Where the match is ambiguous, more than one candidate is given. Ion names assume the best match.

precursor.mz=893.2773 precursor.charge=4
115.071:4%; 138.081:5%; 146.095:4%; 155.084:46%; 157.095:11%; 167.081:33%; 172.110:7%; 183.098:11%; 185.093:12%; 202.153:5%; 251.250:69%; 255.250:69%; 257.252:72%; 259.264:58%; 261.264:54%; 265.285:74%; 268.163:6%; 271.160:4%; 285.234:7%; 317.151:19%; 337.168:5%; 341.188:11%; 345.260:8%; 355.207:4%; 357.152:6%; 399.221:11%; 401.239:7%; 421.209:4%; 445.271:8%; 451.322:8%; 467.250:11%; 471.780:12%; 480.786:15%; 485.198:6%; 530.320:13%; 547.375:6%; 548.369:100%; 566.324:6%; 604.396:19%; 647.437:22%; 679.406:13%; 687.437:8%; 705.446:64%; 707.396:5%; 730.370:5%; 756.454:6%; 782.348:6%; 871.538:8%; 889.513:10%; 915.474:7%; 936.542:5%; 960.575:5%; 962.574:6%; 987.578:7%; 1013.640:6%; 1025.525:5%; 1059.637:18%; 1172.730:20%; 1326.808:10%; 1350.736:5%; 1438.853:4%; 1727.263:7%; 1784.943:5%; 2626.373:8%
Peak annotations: 548.369 [y2] | 705.446 [b4] | 647.437 [y3] | 1172.730 [b9] | 604.396 [b3] | 1059.637 [b8] | 1326.808 [b11] | 451.322 [y1] | 871.538 [b6-18] | 687.437 [b4-18] | 268.163 [internal-LPG] | 960.575 [b7]
Possible peptides:
1) [TMTpro]-TVVTPSAVLPGLAQVISAVSAQQSSNLVPK[TMTpro]	probable
Mods: a TMTpro tag on the N-terminus and a TMTpro tag on K30 | Formula: C147[13C]14H275N37[15N]4O48 | Intensity explained: 26% | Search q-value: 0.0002 | Protein match: Zinc fingers and homeoboxes protein 1 (Zhx1, G3IP36) | Protein's organism: Cricetulus griseus | Neutral mass: 3569.080 Da | Residues whose order the peaks leave open: T1-V3, P5-A7, P10-G11, L12-L27

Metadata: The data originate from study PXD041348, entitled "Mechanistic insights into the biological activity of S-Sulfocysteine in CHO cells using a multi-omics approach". Sample source (organism): Cricetulus griseus. Experimental condition: run type: fraction series; strain: CHO-K1 GS; material: cells; extract: tryptic peptides, high pH reversed-phase fraction; fraction: fraction 4. The enzyme used for digestion was trypsin. Acquisition instrument: timsTOF Pro.